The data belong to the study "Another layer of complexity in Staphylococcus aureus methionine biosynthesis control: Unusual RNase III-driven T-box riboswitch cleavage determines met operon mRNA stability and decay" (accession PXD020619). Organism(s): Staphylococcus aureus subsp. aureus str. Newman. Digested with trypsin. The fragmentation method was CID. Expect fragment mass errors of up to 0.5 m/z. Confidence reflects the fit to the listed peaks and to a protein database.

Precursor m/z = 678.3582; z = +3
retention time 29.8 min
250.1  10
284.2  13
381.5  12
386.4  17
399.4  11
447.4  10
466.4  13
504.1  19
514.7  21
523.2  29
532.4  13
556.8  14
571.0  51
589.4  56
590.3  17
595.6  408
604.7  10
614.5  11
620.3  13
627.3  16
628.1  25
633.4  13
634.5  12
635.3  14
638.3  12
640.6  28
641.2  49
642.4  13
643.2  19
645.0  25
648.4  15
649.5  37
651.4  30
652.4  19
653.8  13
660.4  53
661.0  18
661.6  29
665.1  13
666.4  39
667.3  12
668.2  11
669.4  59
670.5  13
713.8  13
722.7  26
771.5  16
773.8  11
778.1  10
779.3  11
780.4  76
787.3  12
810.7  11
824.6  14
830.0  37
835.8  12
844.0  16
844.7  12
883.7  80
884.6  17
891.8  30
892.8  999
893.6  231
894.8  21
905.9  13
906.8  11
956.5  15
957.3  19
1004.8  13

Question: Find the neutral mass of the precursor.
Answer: That works out to 2032.053 Da: (m/z − 1.00728) × 3.

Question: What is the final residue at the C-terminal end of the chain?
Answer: Arginine, symbol R.

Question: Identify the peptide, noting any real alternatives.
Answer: IK(+8.01)PNEHTQAIIEQHGGSR(+10.01)
Confidence in the match: 99%

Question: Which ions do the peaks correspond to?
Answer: 523.2 is y5+, 571.0 is b10++, 595.6 is y16+++, 645.0 is y12-H2O++, 651.4 is y6+, 722.7 is y13++, 780.4 is y7+, 883.7 is y16-H2O++, 892.8 is y16++

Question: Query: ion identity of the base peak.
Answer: The m/z 892.8 peak is y16++, meaning the last 16 residues (PNEHTQAIIEQHGGSR), charge 2+.

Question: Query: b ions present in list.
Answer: b10.

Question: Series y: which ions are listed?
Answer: y5, y6, y7, y13 and y16.

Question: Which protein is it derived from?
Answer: tRNA uridine 5-carboxymethylaminomethyl modification enzyme MnmG (mnmG, A6QKK1), residues 482 to 499.